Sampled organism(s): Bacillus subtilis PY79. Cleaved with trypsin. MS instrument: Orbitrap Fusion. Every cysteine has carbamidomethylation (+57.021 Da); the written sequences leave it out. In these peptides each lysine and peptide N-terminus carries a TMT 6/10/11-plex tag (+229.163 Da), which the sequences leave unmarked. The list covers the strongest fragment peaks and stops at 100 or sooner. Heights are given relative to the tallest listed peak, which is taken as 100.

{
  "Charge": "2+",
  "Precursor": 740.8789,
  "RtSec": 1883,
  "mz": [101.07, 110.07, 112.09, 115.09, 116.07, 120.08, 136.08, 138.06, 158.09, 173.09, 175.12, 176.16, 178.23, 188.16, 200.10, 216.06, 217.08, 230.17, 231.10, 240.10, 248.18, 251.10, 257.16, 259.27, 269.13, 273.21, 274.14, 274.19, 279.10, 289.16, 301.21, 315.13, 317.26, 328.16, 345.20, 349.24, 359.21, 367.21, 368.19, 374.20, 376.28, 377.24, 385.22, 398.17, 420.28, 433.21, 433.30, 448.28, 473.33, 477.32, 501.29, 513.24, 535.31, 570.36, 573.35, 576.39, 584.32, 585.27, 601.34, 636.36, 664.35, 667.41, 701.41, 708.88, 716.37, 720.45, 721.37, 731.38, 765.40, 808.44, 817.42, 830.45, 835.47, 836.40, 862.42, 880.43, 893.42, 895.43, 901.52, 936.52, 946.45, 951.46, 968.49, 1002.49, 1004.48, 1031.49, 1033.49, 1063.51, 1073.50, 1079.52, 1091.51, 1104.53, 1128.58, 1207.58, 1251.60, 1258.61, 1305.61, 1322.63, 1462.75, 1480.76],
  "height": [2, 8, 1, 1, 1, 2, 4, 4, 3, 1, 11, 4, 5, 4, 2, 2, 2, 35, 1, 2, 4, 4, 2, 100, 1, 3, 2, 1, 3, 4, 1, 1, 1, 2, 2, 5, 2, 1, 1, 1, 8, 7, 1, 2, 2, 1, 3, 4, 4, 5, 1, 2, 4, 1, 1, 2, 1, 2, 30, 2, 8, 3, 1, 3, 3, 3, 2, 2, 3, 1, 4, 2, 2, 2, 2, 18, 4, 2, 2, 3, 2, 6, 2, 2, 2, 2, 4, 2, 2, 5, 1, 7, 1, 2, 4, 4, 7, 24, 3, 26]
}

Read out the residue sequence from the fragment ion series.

Precursor at m/z 740.8789 and 2+, hence neutral mass 1479.743 Da.

The y series is read from the C-terminus and starts from water plus a proton (19.018):
y1 175.12: +156.10 = R
y2 274.19: +99.07 = V
y(n) 601.34: +327.15 = an unresolved gap
y(n) 716.37: +115.03 = D
y(n) 817.42: +101.05 = T
y(n) 946.45: +129.03 = E
y(n) 1033.49: +87.04 = S
y(n) 1104.53: +71.04 = A
Spacing between the final y ion and MH+: 376.22 = F with the terminal +229.16

b ions read from the N-terminal end; the starting point is a proton (1.007):
b1 377.24: +376.23 = F with the terminal +229.16
b2 448.28: +71.04 = A
b3 535.31: +87.03 = S
b4 664.35: +129.04 = E
b5 765.40: +101.05 = T
b6 880.43: +115.03 = D
b7 951.46: +71.03 = A
b8 1079.52: +128.06 = Q
b9 1207.58: +128.06 = Q
Last b ion to whole peptide (MH+, less water): 255.16 = a gap that fits R + V (order open)

matched_peptide = FASETDAQQVR; calculated_mass = 1479.752 Da.

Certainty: very strong, 99%
Peak assignments: y1 +R at 175.12, y2 +V at 274.19, y5 +AQQ at 601.34, y6 +D at 716.37, y7 +T at 817.42, y8 +E at 946.45, y9 +S at 1033.49, y10 +A at 1104.53, b1 +F at 377.24, b2 +A at 448.28, b3 +S at 535.31, b4 +E at 664.35, b5 +T at 765.40, b6 +D at 880.43, b7 +A at 951.46, b8 +Q at 1079.52, b9 +Q at 1207.58, y1-NH3 at 158.09, y2-NH3 at 257.16, y3-NH3 at 385.22, y5-NH3 at 584.32, b6-H2O at 862.42, a1 at 349.24, a2 at 420.28, a4 at 636.36, prec at 1480.76, DAQ internal at 315.13, AQQ internal at 328.16, imm(Q) at 101.07, imm(R-NH3) at 112.09, imm(F) at 120.08, tag ion at 230.17